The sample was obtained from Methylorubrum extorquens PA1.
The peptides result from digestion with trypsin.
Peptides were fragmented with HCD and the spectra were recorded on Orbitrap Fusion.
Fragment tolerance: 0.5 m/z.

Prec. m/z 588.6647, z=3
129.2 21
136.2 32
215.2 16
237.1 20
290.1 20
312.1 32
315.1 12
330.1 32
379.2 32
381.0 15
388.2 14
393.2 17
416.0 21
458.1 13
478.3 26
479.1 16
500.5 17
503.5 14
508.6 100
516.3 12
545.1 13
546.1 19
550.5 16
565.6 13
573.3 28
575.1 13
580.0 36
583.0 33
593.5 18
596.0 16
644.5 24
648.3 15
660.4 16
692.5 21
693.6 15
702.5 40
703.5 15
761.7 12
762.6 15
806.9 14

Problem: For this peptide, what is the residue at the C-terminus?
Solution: Arginine, symbol R.

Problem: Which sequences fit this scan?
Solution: AGLHVTLIEKDAQVGGR
Conf.: 99%

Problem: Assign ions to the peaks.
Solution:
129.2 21 b2
136.2 32 ?
215.2 16 y2-NH3
237.1 20 ?
290.1 20 ?
312.1 32 ?
315.1 12 ?
330.1 32 ?
379.2 32 b4
381.0 15 ?
388.2 14 y4
393.2 17 ?
416.0 21 y8^2
458.1 13 ?
478.3 26 b5
479.1 16 ?
500.5 17 ?
503.5 14 ?
508.6 100 y14^3
516.3 12 y5
545.1 13 ?
546.1 19 ?
550.5 16 ?
565.6 13 ?
573.3 28 ?
575.1 13 ?
580.0 36 ?
583.0 33 p-H2O^3
593.5 18 y11^2
596.0 16 ?
644.5 24 ?
648.3 15 ?
660.4 16 ?
692.5 21 b7
693.6 15 ?
702.5 40 y7
703.5 15 y7 iso1
761.7 12 ?
762.6 15 ?
806.9 14 ?

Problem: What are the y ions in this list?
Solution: y4, y5, y7, y8, y11 and y14.

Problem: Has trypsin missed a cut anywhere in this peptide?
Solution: 1 missed: after K10.

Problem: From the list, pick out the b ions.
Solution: b2, b4, b5 and b7.